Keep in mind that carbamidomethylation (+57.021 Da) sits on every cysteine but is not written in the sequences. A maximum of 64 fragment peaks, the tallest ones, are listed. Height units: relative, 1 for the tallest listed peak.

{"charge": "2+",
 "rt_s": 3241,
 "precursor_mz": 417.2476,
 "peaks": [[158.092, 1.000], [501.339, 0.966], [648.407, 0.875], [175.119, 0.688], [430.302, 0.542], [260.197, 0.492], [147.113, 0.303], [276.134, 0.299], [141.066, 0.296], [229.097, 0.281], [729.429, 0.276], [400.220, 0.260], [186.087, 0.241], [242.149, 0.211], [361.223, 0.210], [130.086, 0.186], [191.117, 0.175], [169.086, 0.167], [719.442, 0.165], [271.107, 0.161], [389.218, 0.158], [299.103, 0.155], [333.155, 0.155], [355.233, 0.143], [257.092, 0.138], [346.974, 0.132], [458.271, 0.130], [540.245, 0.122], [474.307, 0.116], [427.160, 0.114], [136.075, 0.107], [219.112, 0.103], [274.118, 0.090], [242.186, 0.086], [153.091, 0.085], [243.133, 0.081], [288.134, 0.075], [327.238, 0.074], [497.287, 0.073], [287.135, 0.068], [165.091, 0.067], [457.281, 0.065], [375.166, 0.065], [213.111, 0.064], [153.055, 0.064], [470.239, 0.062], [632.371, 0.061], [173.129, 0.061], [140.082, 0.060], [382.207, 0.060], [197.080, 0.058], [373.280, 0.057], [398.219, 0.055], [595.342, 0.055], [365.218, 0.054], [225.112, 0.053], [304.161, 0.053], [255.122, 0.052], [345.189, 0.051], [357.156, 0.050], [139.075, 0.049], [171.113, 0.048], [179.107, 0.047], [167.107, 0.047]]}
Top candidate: NAFAGLLK
Reliability: high, 99%
Molecular formula: C39H64N10O10 | Precursor error: -0.0 ppm | Explained intensity: 55% | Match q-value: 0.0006 | Protein: Leucine-rich repeat transmembrane neuronal protein 4 (Lrrtm4, Q80XG9) | Location: 199-206 | Residues the ladder does not order: none
Peaks accounted for: y1 147.113 | y2 260.197 | y3 373.280 | y4 430.302 | y5 501.339 | y6 648.407 | y7 719.442 | b2 186.087 | b3 333.155 | y1-NH3 130.086 | y2-H2O 242.186 | a2 158.092 | int. GL 171.113 | int. AF-CO 191.117 | int. AF 219.112 | int. AGL 242.149 | int. FAG 276.134 | int. AGLL 355.233 | int. FAGL 389.218

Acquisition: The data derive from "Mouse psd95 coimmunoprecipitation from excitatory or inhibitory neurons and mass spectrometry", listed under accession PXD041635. The analysed material came from Mus musculus. The sample: genotype: PSD95-GFP knock-in, Cre in CaMKII excitatory neurons; neuron type: excitatory; extract: GFP nanobody pull-down of PSD95 complexes. Protein digestion was performed with trypsin. Setup: LTQ, HCD.